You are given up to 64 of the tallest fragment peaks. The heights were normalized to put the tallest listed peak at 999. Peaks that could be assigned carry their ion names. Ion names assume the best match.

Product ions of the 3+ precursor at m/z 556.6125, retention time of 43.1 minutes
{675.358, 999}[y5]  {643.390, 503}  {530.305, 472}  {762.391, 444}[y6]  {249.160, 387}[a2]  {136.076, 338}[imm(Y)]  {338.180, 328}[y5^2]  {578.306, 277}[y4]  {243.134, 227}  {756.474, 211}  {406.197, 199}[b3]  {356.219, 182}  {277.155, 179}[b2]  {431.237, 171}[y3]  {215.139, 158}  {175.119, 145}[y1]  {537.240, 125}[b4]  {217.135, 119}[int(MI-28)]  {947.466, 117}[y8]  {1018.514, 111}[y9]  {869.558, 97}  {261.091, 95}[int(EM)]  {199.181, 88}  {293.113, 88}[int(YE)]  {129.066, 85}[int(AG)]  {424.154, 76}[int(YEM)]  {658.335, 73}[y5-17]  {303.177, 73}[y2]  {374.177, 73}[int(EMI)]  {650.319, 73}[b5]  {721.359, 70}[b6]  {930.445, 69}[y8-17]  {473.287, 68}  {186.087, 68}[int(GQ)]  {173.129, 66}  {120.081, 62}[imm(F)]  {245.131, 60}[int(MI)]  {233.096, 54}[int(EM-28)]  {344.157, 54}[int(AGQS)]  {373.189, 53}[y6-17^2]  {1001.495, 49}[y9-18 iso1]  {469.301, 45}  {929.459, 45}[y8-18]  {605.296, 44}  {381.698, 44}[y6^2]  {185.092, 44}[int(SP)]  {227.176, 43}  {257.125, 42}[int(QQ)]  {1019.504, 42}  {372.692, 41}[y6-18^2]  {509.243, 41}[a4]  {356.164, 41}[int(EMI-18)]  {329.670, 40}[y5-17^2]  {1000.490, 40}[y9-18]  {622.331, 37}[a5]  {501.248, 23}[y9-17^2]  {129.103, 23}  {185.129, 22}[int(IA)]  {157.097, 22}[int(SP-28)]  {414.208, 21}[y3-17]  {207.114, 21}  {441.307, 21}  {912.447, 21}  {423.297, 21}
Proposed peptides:
1. LYEMIAGQSPFQQR 99%
Modified residues: none
Molecular formula: C74H114N20O22S
Precursor mass error: +1.2 ppm
Matched intensity: 70%
Source protein: G protein-coupled receptor kinase 6 (GRK6, P43250)
Protein positions: 375-388
Protein's organism: Homo sapiens
Neutral mass: 1666.816 Da
Residues whose order the peaks leave open: L1-Y2, G7-Q8

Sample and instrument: Derived from Homo sapiens. The technique used to fragment the peptides was HCD.